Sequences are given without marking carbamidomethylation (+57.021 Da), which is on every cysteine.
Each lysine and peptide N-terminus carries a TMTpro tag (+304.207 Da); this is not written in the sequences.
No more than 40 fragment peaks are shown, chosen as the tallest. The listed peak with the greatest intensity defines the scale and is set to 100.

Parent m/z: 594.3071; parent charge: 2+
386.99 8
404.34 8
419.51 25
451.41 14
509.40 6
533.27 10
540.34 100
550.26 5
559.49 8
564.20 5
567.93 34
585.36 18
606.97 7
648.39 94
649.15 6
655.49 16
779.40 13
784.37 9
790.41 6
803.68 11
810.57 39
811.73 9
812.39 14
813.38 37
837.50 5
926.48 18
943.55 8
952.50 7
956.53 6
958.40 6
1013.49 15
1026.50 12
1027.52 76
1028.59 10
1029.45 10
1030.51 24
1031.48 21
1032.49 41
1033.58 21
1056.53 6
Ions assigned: 404.34 b(1); 533.27 b(2); 540.34 y(4); 585.36 precursor-H2O 2+; 648.39 b(3); 655.49 y(5); 779.40 b(4); 784.37 y(6); 926.48 b(5); 1013.49 b(6)
Candidates, best first:
  VEDMFSR (99%)
Elemental formula: C45[13C]7H83N11[15N]2O16S; Theoretical neutral mass: 1186.5977 Da; Error: +1.6 ppm; Share of listed intensity explained: 38%; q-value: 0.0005; Source protein: ELAV-like protein 1 (Elavl1, P70372); Precursor neutral mass: 1186.600 Da

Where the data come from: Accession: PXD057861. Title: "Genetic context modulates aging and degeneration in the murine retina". The sample was sourced from Mus musculus. Conditions of this sample: material: retina; mixed conditions: nine mouse strains at 4, 12 and 18 months, both sexes, plus pooled carrier channel. Digestion of the proteins employed trypsin. Instrument: Orbitrap Eclipse; fragmentation: CID. Fragment tolerance: 0.5 m/z.